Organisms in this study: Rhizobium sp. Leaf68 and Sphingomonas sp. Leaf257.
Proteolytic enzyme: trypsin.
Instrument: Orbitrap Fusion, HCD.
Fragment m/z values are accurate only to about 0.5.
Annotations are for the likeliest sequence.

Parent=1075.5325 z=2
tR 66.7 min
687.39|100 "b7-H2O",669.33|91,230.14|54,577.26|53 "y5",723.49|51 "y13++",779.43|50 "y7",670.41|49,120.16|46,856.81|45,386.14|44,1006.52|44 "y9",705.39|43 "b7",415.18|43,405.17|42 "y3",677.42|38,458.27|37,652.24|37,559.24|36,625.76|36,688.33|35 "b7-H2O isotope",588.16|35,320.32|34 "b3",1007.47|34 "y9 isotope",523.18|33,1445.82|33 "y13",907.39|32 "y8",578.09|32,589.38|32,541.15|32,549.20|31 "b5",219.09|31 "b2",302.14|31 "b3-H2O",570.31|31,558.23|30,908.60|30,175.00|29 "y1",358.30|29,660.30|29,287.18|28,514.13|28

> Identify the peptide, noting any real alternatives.
FATTQGVPQTLVQSDGDMVR
Confidence in the match: 0.99
Competing matches: n/a